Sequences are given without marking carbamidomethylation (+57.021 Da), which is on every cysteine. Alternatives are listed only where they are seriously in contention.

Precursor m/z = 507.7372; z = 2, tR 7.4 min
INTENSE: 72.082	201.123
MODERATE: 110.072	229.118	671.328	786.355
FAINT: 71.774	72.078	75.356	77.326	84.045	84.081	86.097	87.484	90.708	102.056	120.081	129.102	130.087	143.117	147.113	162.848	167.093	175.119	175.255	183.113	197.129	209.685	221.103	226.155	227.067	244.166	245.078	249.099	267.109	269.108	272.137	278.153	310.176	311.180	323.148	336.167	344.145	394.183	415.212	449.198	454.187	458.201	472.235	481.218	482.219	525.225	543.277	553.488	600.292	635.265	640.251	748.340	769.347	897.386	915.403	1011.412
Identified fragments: y1 at 147.113, y2 at 278.153, y3 at 415.212, y4 at 472.235, y5 at 543.277, y5++ at 272.137, y6 at 600.292, y7 at 671.328, y7++ at 336.167, y8 at 786.355, y9 at 915.403, y9++ at 458.201, b2 at 229.118, b3 at 344.145, y1-H2O at 129.102, y1-NH3 at 130.087, y9-H2O at 897.386, y9-H2O++ at 449.198, b6-H2O at 525.225, a2 at 201.123, internal ED-H2O at 227.067, internal ED at 245.078, internal HM at 269.108, internal GAGH at 323.148, imm. V at 72.082, imm. E-H2O at 84.045, imm. K-NH3 at 84.081, imm. E at 102.056, imm. H at 110.072
Top candidate: VEDAGAGHMK
ID confidence: 99%
PTMs: none
Calculated monoisotopic mass: 1013.4600 Da
Mass error: -0.2 ppm
Explained intensity: 74%
Bond coverage: 9 of 9
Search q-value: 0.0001
Precursor neutral mass: 1013.460 Da

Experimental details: enzyme=trypsin. Acquired with HCD fragmentation.